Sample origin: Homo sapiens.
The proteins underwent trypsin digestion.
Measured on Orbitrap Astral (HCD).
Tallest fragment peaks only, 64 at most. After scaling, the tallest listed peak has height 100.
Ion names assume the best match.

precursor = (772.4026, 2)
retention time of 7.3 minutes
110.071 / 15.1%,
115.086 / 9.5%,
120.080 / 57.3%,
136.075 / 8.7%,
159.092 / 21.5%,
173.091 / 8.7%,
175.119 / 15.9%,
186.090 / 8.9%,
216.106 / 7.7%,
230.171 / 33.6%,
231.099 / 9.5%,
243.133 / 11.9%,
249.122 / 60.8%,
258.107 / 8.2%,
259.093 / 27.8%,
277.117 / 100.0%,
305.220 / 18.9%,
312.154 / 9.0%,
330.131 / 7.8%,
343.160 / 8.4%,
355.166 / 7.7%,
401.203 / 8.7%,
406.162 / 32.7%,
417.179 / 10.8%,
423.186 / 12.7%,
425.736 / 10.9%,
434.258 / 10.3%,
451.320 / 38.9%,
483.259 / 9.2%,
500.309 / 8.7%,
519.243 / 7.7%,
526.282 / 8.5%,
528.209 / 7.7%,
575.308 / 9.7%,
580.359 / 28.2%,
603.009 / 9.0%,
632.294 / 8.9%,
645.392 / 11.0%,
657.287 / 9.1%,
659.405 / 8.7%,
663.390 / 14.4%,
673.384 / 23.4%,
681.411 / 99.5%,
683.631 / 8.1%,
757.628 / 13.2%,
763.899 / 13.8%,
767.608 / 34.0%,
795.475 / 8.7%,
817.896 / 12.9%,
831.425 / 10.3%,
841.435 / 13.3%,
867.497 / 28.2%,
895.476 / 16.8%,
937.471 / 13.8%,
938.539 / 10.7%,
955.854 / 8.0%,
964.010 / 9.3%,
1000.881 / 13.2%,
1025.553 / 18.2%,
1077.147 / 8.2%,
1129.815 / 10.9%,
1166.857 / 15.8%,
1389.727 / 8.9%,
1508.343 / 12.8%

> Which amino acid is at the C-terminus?
K, that is, lysine.

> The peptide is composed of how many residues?
The peptide has 10 residues.

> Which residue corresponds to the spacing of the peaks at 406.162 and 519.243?
Taking the difference yields 113.081, in agreement with leucine or isoleucine (L/I), residue mass 113.084.

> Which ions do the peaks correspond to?
451.320 -> y1; 580.359 -> y2; 681.411 -> y3; 867.497 -> y4; 938.539 -> y5; 1025.553 -> y6; 277.117 -> b2; 406.162 -> b3; 519.243 -> b4; 663.390 -> y3-H2O; 249.122 -> a2; 763.899 -> precursor-NH3^2+; 231.099 -> int. TE; 243.133 -> int. EL; 259.093 -> int. EE; 401.203 -> int. ELSA; 417.179 -> int. WTE; 120.080 -> immonium F; 159.092 -> immonium W

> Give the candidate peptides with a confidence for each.
FEELSAWTEK[+304.2071]
Confidence: high, 99%

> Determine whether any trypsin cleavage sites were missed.
Zero missed sites.

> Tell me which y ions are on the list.
y1, y2, y3, y4, y5 and y6.